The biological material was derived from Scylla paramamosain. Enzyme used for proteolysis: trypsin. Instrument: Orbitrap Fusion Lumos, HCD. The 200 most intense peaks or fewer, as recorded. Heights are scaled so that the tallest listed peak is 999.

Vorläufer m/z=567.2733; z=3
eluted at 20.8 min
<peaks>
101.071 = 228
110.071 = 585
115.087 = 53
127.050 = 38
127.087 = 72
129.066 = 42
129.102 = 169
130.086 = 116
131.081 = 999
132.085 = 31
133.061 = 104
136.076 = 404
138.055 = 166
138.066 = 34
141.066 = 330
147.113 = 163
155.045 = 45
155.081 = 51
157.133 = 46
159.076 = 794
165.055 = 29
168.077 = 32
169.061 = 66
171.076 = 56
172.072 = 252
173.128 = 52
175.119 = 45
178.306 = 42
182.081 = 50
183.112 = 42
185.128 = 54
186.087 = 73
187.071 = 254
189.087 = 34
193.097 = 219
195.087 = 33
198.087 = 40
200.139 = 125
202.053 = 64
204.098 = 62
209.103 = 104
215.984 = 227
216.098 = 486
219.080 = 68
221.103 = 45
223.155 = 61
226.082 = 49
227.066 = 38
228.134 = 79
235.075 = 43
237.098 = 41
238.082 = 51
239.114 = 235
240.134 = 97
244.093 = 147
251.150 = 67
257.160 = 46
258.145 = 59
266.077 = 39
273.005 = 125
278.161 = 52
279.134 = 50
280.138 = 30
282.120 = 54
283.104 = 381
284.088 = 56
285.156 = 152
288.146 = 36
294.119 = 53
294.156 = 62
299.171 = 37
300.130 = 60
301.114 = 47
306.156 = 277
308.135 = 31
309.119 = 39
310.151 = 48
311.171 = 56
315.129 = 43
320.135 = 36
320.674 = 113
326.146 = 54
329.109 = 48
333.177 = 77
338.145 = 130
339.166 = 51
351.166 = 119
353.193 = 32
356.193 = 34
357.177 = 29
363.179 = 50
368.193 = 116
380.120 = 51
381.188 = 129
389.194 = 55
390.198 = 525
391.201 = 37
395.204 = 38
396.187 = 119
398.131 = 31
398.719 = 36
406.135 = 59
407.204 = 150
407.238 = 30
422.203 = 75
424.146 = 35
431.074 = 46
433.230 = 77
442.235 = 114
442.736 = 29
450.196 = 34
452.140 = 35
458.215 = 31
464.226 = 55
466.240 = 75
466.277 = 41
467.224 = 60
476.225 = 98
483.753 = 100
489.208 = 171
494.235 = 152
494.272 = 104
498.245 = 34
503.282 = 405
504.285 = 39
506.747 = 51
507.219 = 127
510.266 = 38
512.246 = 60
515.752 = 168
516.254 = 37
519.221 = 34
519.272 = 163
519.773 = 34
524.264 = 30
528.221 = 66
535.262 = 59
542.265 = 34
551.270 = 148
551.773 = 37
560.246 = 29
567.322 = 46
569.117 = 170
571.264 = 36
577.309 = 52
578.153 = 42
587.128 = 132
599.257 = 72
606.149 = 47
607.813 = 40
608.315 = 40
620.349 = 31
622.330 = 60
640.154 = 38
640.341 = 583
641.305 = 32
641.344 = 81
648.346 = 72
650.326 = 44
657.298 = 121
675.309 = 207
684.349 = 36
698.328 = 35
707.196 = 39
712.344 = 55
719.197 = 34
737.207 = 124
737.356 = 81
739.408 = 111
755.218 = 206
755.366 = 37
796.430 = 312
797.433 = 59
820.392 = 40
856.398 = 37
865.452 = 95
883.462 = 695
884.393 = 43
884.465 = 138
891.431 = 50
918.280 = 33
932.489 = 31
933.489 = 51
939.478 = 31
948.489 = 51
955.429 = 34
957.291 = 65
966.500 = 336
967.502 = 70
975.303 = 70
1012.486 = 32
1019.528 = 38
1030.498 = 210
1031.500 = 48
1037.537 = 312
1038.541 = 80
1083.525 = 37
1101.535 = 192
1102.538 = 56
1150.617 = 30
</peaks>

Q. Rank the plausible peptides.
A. ADQGNLAM(ox)SGVHIGGEK (prob. 99%)

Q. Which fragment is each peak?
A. 147.113 -> y1 | 333.177 -> y3 | 390.198 -> y4 | 503.282 -> y5 | 640.341 -> y6 | 320.674 -> y6^2+ | 739.408 -> y7 | 796.430 -> y8 | 398.719 -> y8^2+ | 883.462 -> y9 | 442.235 -> y9^2+ | 1030.498 -> y10 | 515.752 -> y10^2+ | 1101.535 -> y11 | 551.270 -> y11^2+ | 607.813 -> y12^2+ | 187.071 -> b2 | 315.129 -> b3 | 129.102 -> y1-H2O | 130.086 -> y1-NH3 | 258.145 -> y2-H2O | 622.330 -> y6-H2O | 865.452 -> y9-H2O | 433.230 -> y9-H2O^2+ | 966.500 -> y10-CH4SO | 1012.486 -> y10-H2O | 483.753 -> y10-CH4SO^2+ | 506.747 -> y10-H2O^2+ | 1037.537 -> y11-CH4SO | 1083.525 -> y11-H2O | 519.272 -> y11-CH4SO^2+ | 542.265 -> y11-H2O^2+ | 1150.617 -> y12-CH4SO | 169.061 -> b2-H2O | 159.076 -> a2 | 226.082 -> internal-GGE-H2O | 228.134 -> internal-IGG | 244.093 -> internal-GGE | 285.156 -> internal-GNL | 294.156 -> internal-GVH | 299.171 -> internal-NLA | 300.130 -> internal-QGN | 301.114 -> internal-DQG | 356.193 -> internal-GNLA | 357.177 -> internal-IGGE | 381.188 -> internal-SGVH | 407.238 -> internal-GVHI | 101.071 -> immonium Q | 110.071 -> immonium H | 391.201 -> y4 13C | 442.736 -> y9^2+ 13C | 504.285 -> y5 13C | 516.254 -> y10^2+ 13C | 519.773 -> y11-CH4SO^2+ 13C | 551.773 -> y11^2+ 13C | 608.315 -> y12^2+ 13C | 641.344 -> y6 13C | 797.433 -> y8 13C | 884.465 -> y9 13C | 967.502 -> y10-CH4SO 13C | 1031.500 -> y10 13C | 1038.541 -> y11-CH4SO 13C | 1102.538 -> y11 13C